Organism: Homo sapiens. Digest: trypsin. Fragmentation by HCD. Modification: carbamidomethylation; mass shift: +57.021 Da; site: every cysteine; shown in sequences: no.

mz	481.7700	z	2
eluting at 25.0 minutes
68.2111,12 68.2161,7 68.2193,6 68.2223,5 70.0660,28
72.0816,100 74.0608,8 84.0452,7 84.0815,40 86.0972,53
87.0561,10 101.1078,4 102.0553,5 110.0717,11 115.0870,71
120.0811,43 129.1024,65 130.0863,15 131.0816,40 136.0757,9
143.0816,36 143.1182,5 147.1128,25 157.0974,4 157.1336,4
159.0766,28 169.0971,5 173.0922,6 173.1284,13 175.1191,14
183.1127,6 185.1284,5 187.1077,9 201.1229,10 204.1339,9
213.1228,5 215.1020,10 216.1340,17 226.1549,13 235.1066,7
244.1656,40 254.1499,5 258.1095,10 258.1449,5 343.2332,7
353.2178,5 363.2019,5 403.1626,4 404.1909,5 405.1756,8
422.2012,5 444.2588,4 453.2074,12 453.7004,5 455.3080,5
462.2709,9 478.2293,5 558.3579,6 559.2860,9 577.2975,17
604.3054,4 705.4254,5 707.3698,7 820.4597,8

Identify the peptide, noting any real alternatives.
[Carbamyl]-VDFSKVPK - 99%

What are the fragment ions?
147.1128 is y1, 244.1656 is y2, 343.2332 is y3, 558.3579 is y5, 705.4254 is y6, 353.2178 is y6 2+, 820.4597 is y7, 143.0816 is b1, 258.1095 is b2, 405.1756 is b3, 129.1024 is y1-H2O, 130.0863 is y1-NH3, 226.1549 is y2-H2O, 115.0870 is a1, 216.1340 is int(SK), 235.1066 is int(FS), 363.2019 is int(FSK), 462.2709 is int(FSKV), 478.2293 is int(DFSK), 70.0660 is imm P, 72.0816 is imm V, 84.0815 is imm K-NH3, 101.1078 is imm K, 120.0811 is imm F

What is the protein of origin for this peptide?
Acetyl-CoA acetyltransferase, mitochondrial (ACAT1, P24752), residues 259 to 266.

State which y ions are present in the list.
y1, y2, y3, y5, y6 and y7.

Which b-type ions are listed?
b1, b2 and b3.